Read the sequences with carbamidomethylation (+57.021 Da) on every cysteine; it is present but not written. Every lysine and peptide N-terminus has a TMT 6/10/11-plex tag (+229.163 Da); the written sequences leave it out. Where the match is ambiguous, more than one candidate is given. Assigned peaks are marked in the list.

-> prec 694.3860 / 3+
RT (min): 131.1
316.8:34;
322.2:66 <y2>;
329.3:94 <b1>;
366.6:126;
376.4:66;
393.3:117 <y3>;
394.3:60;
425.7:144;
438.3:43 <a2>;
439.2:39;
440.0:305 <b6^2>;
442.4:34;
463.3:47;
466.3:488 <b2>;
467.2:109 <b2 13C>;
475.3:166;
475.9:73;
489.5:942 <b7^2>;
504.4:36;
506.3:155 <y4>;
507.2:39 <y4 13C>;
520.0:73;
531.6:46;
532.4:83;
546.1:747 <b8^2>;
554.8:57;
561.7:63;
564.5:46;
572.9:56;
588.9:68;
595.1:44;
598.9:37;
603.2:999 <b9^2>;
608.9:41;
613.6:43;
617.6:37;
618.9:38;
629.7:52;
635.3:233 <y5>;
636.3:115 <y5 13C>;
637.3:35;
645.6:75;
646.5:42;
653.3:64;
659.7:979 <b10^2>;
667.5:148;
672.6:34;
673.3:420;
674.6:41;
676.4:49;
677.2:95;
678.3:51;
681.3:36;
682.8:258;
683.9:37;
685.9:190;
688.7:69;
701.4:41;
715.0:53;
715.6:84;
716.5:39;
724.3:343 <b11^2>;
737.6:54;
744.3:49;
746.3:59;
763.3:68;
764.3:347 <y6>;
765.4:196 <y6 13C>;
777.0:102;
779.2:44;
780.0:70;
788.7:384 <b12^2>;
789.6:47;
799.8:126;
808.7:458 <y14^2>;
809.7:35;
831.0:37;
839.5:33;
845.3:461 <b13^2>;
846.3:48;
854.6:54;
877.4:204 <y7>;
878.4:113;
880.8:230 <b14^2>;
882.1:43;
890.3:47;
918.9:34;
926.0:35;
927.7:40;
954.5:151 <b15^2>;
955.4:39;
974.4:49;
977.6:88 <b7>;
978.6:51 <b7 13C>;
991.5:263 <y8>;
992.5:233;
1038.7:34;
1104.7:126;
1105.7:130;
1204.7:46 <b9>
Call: VHPPAFVLNLEEIAM(+15.99)R
Probability correct: 99%
PTMs: oxidation on M15; Elemental formula: C92[13C]4H154N23[15N]O25S; Theoretical neutral mass: 2080.1342 Da; Share of listed intensity explained: 62%; Source protein: Methionyl-tRNA synthetase (PAPYR_8011, A0ABQ8UIQ8); Residues whose order the peaks leave open: P3-F6

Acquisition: In terms of species, the sample is from Paratrimastix pyriformis. The sample: material: cells; tmt channels: differential centrifugation subcellular fractions (LOPIT). Digestion: trypsin. Acquisition: CID on Orbitrap Fusion. Fragment tolerance: 0.5 m/z.